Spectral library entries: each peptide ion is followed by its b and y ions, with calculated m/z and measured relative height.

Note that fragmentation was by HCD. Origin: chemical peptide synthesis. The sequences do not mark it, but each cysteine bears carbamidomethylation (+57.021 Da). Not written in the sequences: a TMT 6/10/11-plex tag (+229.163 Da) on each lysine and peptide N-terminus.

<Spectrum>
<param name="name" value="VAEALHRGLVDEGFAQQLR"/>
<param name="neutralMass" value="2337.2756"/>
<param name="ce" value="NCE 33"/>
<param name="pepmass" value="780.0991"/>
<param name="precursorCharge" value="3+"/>
<msms>
<pt MZ="1332.6907" y="0.58" label="y12"/>
<pt MZ="1275.6692" y="0.14" label="y11"/>
<pt MZ="1162.5851" y="0.24" label="y10"/>
<pt MZ="1082.5892" y="0.20" label="b18 2+"/>
<pt MZ="1063.5167" y="0.38" label="y9"/>
<pt MZ="1026.0472" y="0.06" label="b17 2+"/>
<pt MZ="1005.5294" y="0.27" label="y18 2+"/>
<pt MZ="970.0109" y="0.05" label="y17 2+"/>
<pt MZ="962.0179" y="0.13" label="b16 2+"/>
<pt MZ="948.4897" y="1.00" label="y8"/>
<pt MZ="905.4896" y="0.16" label="y16 2+"/>
<pt MZ="897.9886" y="0.19" label="b15 2+"/>
<pt MZ="862.4701" y="0.36" label="b14 2+"/>
<pt MZ="850.4984" y="0.13" label="b6"/>
<pt MZ="819.4471" y="0.41" label="y7"/>
<pt MZ="813.4290" y="0.08" label="y14 2+"/>
<pt MZ="788.9359" y="0.49" label="b13 2+"/>
<pt MZ="762.4257" y="0.12" label="y6"/>
<pt MZ="760.4252" y="0.18" label="b12 2+"/>
<pt MZ="744.8995" y="0.10" label="y13 2+"/>
<pt MZ="713.4395" y="0.56" label="b5"/>
<pt MZ="695.9039" y="0.77" label="b11 2+"/>
<pt MZ="666.8489" y="0.13" label="y12 2+"/>
<pt MZ="638.3904" y="0.09" label="b10 2+"/>
<pt MZ="615.3573" y="0.13" label="y5"/>
<pt MZ="600.3555" y="0.68" label="b4"/>
<pt MZ="588.8561" y="0.12" label="b9 2+"/>
<pt MZ="544.3202" y="0.05" label="y4"/>
<pt MZ="532.3141" y="0.03" label="b8 2+"/>
<pt MZ="529.3184" y="0.47" label="b3"/>
<pt MZ="503.8034" y="0.11" label="b7 2+"/>
<pt MZ="425.7528" y="0.10" label="b6 2+"/>
<pt MZ="416.2616" y="0.06" label="y3"/>
<pt MZ="400.2757" y="0.15" label="b2"/>
<pt MZ="329.2386" y="0.36" label="b1"/>
<pt MZ="288.2030" y="0.08" label="y2"/>
<pt MZ="175.1190" y="0.83" label="y1"/>
</msms>
</Spectrum>

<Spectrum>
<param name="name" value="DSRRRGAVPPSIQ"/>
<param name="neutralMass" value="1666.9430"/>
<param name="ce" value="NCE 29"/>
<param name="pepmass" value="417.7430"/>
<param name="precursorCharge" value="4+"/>
<msms>
<pt MZ="704.9022" y="0.19" label="b11 2+"/>
<pt MZ="564.3334" y="0.05" label="b8 2+"/>
<pt MZ="514.7992" y="0.02" label="b7 2+"/>
<pt MZ="507.9652" y="0.24" label="b12 3+"/>
<pt MZ="470.2705" y="0.63" label="b11 3+"/>
<pt MZ="450.7699" y="0.10" label="b5 2+"/>
<pt MZ="441.9250" y="0.05" label="y12 3+"/>
<pt MZ="441.2599" y="0.15" label="b10 3+"/>
<pt MZ="408.9089" y="0.24" label="b9 3+"/>
<pt MZ="376.5580" y="0.22" label="b8 3+"/>
<pt MZ="345.1971" y="0.47" label="b1"/>
<pt MZ="260.1605" y="0.07" label="y2"/>
<pt MZ="147.0764" y="1.00" label="y1"/>
</msms>
</Spectrum>

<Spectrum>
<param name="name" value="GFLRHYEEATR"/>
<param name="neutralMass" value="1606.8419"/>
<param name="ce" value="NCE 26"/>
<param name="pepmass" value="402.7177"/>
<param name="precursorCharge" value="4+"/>
<msms>
<pt MZ="768.3522" y="0.03" label="y6"/>
<pt MZ="703.4453" y="0.09" label="b4"/>
<pt MZ="666.8485" y="0.02" label="b9 2+"/>
<pt MZ="631.3300" y="0.15" label="b8 2+"/>
<pt MZ="605.2889" y="0.18" label="y5"/>
<pt MZ="587.8018" y="0.02" label="y9 2+"/>
<pt MZ="566.8087" y="0.28" label="b7 2+"/>
<pt MZ="547.3442" y="0.03" label="b3"/>
<pt MZ="531.2598" y="0.05" label="y8 2+"/>
<pt MZ="502.2874" y="0.32" label="b6 2+"/>
<pt MZ="478.5840" y="0.02" label="b10 3+"/>
<pt MZ="476.2463" y="0.60" label="y4"/>
<pt MZ="453.2092" y="0.01" label="y7 2+"/>
<pt MZ="444.9015" y="0.02" label="b9 3+"/>
<pt MZ="434.2601" y="0.06" label="b2"/>
<pt MZ="420.7557" y="1.00" label="b5 2+"/>
<pt MZ="392.2036" y="0.02" label="y9 3+"/>
<pt MZ="384.6798" y="0.04" label="y6 2+"/>
<pt MZ="378.2082" y="0.47" label="b7 3+"/>
<pt MZ="352.2263" y="0.25" label="b4 2+"/>
<pt MZ="347.2037" y="0.41" label="y3"/>
<pt MZ="335.1940" y="0.05" label="b6 3+"/>
<pt MZ="287.1917" y="0.03" label="b1"/>
<pt MZ="280.8396" y="0.07" label="b5 3+"/>
<pt MZ="276.1666" y="0.22" label="y2"/>
<pt MZ="175.1190" y="0.10" label="y1"/>
<pt MZ="174.1055" y="0.03" label="y3 2+"/>
</msms>
</Spectrum>

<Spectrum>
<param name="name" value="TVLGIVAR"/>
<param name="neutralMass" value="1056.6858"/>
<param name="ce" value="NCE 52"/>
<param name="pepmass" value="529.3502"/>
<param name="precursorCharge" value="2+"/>
<msms>
<pt MZ="727.4825" y="0.03" label="y7"/>
<pt MZ="713.4759" y="0.09" label="b5"/>
<pt MZ="628.4141" y="0.06" label="y6"/>
<pt MZ="600.3918" y="0.98" label="b4"/>
<pt MZ="543.3704" y="0.39" label="b3"/>
<pt MZ="515.3300" y="0.06" label="y5"/>
<pt MZ="458.3085" y="0.03" label="y4"/>
<pt MZ="430.2863" y="0.63" label="b2"/>
<pt MZ="345.2245" y="0.09" label="y3"/>
<pt MZ="331.2179" y="0.71" label="b1"/>
<pt MZ="246.1561" y="0.15" label="y2"/>
<pt MZ="175.1190" y="1.00" label="y1"/>
</msms>
</Spectrum>

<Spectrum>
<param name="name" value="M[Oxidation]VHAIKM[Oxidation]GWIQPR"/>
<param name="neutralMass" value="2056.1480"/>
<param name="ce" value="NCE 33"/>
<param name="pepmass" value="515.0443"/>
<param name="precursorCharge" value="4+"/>
<msms>
<pt MZ="903.4506" y="0.09" label="y7"/>
<pt MZ="797.4541" y="0.05" label="b5"/>
<pt MZ="756.4152" y="0.29" label="y6"/>
<pt MZ="722.9185" y="0.45" label="y10 2+"/>
<pt MZ="699.3937" y="0.15" label="y5"/>
<pt MZ="687.3999" y="0.43" label="y9 2+"/>
<pt MZ="684.3701" y="0.06" label="b4"/>
<pt MZ="679.8881" y="0.03" label="b8 2+"/>
<pt MZ="630.8578" y="0.67" label="y8 2+"/>
<pt MZ="613.3329" y="0.23" label="b3"/>
<pt MZ="596.0018" y="0.04" label="b11 3+"/>
<pt MZ="577.8596" y="0.07" label="b6 2+"/>
<pt MZ="560.9905" y="0.05" label="y12 3+"/>
<pt MZ="553.3156" y="0.06" label="b10 3+"/>
<pt MZ="527.9677" y="0.06" label="y11 3+"/>
<pt MZ="515.6209" y="0.33" label="b9 3+"/>
<pt MZ="513.3143" y="0.55" label="y4"/>
<pt MZ="482.2814" y="0.07" label="y10 3+"/>
<pt MZ="476.2740" y="0.35" label="b2"/>
<pt MZ="453.5945" y="0.11" label="b8 3+"/>
<pt MZ="452.2289" y="0.02" label="y7 2+"/>
<pt MZ="434.5873" y="0.12" label="b7 3+"/>
<pt MZ="400.2303" y="0.25" label="y3"/>
<pt MZ="399.2307" y="0.13" label="b5 2+"/>
<pt MZ="385.5755" y="0.31" label="b6 3+"/>
<pt MZ="377.2056" y="0.10" label="b1"/>
<pt MZ="342.6887" y="0.60" label="b4 2+"/>
<pt MZ="307.1701" y="1.00" label="b3 2+"/>
<pt MZ="272.1717" y="0.16" label="y2"/>
<pt MZ="257.1608" y="0.03" label="y4 2+"/>
<pt MZ="175.1190" y="0.07" label="y1"/>
</msms>
</Spectrum>

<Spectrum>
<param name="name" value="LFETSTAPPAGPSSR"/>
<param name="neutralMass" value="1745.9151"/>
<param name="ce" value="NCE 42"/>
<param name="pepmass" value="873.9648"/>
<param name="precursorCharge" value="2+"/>
<msms>
<pt MZ="1404.6754" y="0.04" label="y14"/>
<pt MZ="1257.6069" y="0.03" label="y13"/>
<pt MZ="1128.5643" y="0.07" label="y12"/>
<pt MZ="1027.5167" y="0.05" label="y11"/>
<pt MZ="979.5298" y="0.07" label="b7"/>
<pt MZ="940.4847" y="0.04" label="y10"/>
<pt MZ="908.4927" y="0.10" label="b6"/>
<pt MZ="839.4370" y="0.09" label="y9"/>
<pt MZ="807.4450" y="0.13" label="b5"/>
<pt MZ="768.3999" y="0.34" label="y8"/>
<pt MZ="720.4130" y="0.12" label="b4"/>
<pt MZ="671.3471" y="0.11" label="y7"/>
<pt MZ="619.3653" y="0.31" label="b3"/>
<pt MZ="574.2944" y="0.04" label="y6"/>
<pt MZ="514.2620" y="0.06" label="y11 2+"/>
<pt MZ="503.2572" y="0.16" label="y5"/>
<pt MZ="490.3227" y="0.33" label="b2"/>
<pt MZ="446.2358" y="0.14" label="y4"/>
<pt MZ="420.2221" y="0.01" label="y9 2+"/>
<pt MZ="384.7036" y="0.01" label="y8 2+"/>
<pt MZ="349.1830" y="0.02" label="y3"/>
<pt MZ="343.2543" y="1.00" label="b1"/>
<pt MZ="336.1772" y="0.01" label="y7 2+"/>
<pt MZ="262.1510" y="0.11" label="y2"/>
<pt MZ="175.1190" y="0.37" label="y1"/>
</msms>
</Spectrum>

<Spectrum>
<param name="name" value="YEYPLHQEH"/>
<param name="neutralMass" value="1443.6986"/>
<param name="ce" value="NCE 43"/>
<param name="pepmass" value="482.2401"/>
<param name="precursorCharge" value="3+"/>
<msms>
<pt MZ="895.4763" y="0.07" label="b5"/>
<pt MZ="782.3922" y="0.06" label="b4"/>
<pt MZ="685.3395" y="0.40" label="b3"/>
<pt MZ="663.3209" y="0.02" label="y5"/>
<pt MZ="550.2368" y="0.07" label="y4"/>
<pt MZ="522.2761" y="1.00" label="b2"/>
<pt MZ="413.1779" y="0.05" label="y3"/>
<pt MZ="393.2336" y="0.31" label="b1"/>
<pt MZ="285.1194" y="0.03" label="y2"/>
<pt MZ="275.6221" y="0.03" label="y4 2+"/>
<pt MZ="156.0768" y="0.33" label="y1"/>
</msms>
</Spectrum>